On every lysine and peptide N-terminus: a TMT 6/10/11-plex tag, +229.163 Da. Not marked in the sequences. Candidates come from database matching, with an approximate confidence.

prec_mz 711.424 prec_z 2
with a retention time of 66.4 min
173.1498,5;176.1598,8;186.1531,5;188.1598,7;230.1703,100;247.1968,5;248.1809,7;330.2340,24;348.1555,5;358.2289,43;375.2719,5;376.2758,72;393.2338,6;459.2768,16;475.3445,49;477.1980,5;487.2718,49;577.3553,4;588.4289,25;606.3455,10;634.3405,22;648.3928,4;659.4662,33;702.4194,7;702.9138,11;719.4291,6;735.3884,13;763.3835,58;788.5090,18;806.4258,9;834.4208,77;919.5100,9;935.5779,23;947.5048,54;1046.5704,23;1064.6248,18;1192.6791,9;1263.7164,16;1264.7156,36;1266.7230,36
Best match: QEFEAIVK, probability 0.99
Chemical formula: C60[13C]8H110N12[15N]2O18
Calculated mass: 1420.8332 Da
Share of listed intensity explained: 83%
Backbone bonds with an ion: 7 of 7
Source protein: Transport and Golgi organization protein 2 (Tango2, Q9VYA8)
Protein's organism: Drosophila melanogaster
Ion assignments:
173.1498,5 unknown;176.1598,8 unknown;186.1531,5 unknown;188.1598,7 unknown;230.1703,100 whole tag;247.1968,5 unknown;248.1809,7 unknown;330.2340,24 y4^2;348.1555,5 internal-FEA;358.2289,43 b1;375.2719,5 unknown;376.2758,72 y1;393.2338,6 unknown;459.2768,16 a2;475.3445,49 y2;477.1980,5 internal-EFEA;487.2718,49 b2;577.3553,4 unknown;588.4289,25 y3;606.3455,10 a3;634.3405,22 b3;648.3928,4 unknown;659.4662,33 y4;702.4194,7 p-H2O^2;702.9138,11 p-NH3^2;719.4291,6 unknown;735.3884,13 a4;763.3835,58 b4;788.5090,18 y5;806.4258,9 a5;834.4208,77 b5;919.5100,9 a6;935.5779,23 y6;947.5048,54 b6;1046.5704,23 b7;1064.6248,18 y7;1192.6791,9 unknown;1263.7164,16 unknown;1264.7156,36 unknown;1266.7230,36 unknown

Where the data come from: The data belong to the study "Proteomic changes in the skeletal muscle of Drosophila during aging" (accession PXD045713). In terms of species, the sample is from Drosophila melanogaster. The sample: run type: fraction series; strain: w1118; material: thorax (skeletal muscle), male; mixed conditions: age 1 week and 8 weeks; fraction: 14. Digest: trypsin. Instrument used: Orbitrap Fusion. Fragmentation used: HCD.